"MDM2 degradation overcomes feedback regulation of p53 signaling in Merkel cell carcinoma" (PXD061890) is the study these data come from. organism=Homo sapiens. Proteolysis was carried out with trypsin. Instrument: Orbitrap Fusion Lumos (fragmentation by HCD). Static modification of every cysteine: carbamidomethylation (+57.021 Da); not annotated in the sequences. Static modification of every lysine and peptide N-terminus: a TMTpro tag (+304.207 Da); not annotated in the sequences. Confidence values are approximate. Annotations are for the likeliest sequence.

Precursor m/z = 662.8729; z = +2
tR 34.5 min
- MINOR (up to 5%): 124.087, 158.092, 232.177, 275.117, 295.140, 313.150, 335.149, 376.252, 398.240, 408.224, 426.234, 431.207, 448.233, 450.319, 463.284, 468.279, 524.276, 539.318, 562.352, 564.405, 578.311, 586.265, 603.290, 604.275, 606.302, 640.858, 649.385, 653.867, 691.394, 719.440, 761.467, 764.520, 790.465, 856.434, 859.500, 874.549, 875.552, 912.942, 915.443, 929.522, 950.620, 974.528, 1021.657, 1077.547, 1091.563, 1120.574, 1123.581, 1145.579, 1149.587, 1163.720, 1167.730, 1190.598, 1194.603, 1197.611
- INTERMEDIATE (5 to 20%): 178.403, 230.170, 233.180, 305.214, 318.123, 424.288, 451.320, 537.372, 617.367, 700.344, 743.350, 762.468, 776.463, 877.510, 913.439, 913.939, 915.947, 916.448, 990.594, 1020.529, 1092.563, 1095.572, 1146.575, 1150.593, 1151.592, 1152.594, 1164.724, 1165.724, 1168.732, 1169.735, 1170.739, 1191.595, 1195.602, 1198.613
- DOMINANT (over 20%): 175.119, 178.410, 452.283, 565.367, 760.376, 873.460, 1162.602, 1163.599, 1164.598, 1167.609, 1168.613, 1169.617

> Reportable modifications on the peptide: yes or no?
None.

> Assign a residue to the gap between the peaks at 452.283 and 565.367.
The distance between the peaks is 113.084, which fits the residue mass of leucine or isoleucine (L/I), 113.084.

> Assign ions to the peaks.
y1-NH3+ at 158.09, y1+ at 175.12, y5-NH3++ at 295.14, intact tag at 305.21, PGGT internal at 313.15, y2-NH3+ at 318.12, y2+ at 335.15, a1+ at 424.29, PGGTL internal at 426.23, y3-NH3+ at 431.21, y3+ at 448.23, b1+ at 452.28, a2+ at 537.37, b2+ at 565.37, PGGTLC internal at 586.27, y5+ at 606.30, prec-H2O++ at 653.87, b4+ at 719.44, y7-NH3+ at 743.35, y7+ at 760.38, b5+ at 776.46, y8-NH3+ at 856.43, b6-H2O+ at 859.50, y8+ at 873.46, b6+ at 877.51, b7+ at 990.59

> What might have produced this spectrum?
FLPGGTLCR, probability 0.99
Further peaks fit a co-eluting peptide: ASVSLLK (2+, m/z 663.44): y1+ at 451.32, b2+ at 463.28, b3+ at 562.35, y2+ at 564.41, b4+ at 649.39, b5+ at 762.47, y4+ at 764.52, b6+ at 875.55, y6+ at 950.62